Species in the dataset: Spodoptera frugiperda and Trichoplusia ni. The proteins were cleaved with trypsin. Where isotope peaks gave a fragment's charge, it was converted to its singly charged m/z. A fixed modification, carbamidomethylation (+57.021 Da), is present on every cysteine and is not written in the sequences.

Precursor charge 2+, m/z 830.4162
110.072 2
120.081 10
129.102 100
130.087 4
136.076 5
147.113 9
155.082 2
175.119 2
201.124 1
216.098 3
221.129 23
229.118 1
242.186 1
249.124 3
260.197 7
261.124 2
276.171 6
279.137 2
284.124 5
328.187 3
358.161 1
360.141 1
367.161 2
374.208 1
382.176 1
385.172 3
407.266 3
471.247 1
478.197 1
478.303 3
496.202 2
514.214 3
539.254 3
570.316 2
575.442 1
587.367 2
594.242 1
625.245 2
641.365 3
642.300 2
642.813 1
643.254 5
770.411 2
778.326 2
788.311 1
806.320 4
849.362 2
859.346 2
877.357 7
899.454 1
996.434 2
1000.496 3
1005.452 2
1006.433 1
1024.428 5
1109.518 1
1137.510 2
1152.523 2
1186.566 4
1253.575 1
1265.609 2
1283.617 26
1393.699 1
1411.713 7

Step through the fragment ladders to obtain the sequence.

Neutral mass 1658.818 Da (precursor m/z 830.4162, 2+).

Beginning at water plus a proton (19.018), read the y ions from the C-terminus:
y1 147.113: +128.095 = K
y2 260.197: +113.084 = L/I
y3 407.266: +147.069 = F
y4 478.303: +71.037 = A
y5 641.365: +163.062 = Y
y6 770.411: +129.046 = E
y7 899.454: +129.043 = E
y8 1000.496: +101.042 = T
y? 1186.566: +186.070 = a gap consistent with W, or A + D, or E + G
y? 1283.617: +97.051 = P
y? 1411.713: +128.096 = K
Last y -> MH+ (whole peptide): 248.11 = a gap consistent with F + T

The b-ion series, read from the N-terminus, with a start of 1.007 (one proton):
b2 249.124: +248.117 = a gap consistent with F + T
b? 1253.575: +1004.451 = an open gap
How far from the last b ion to MH+ minus water? 388.24 = an open gap

So far the sequence reads <gap 248.117>KP<gap 186.070>TEEYAFLK, with masses in place of the unread parts. Read L as L or I.

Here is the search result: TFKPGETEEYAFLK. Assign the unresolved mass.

TF accounts for the 248.117 gap (calc. 248.116).
GE accounts for the 186.070 gap (calc. 186.064).
Calculated mass 1658.819 Da; observed 1658.818 Da.

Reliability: secure
Matched peaks:
- immonium F, 120.081
- y1-H2O, 129.102
- y1-NH3, 130.087
- immonium Y, 136.076
- y1, 147.113
- a2, 221.129
- y2-H2O, 242.186
- b2, 249.124
- y2, 260.197
- int PGE, 284.124
- int ETE, 360.141
- int YAF, 382.176
- int PGET, 385.172
- y3, 407.266
- y4, 478.303
- int PGETE, 514.214
- y5, 641.365
- int PGETEE, 643.254
- y6, 770.411
- y7, 899.454
- y8, 1000.496
- y10, 1186.566
- b11, 1253.575
- y11-H2O, 1265.609
- y11, 1283.617
- y12-H2O, 1393.699
- y12, 1411.713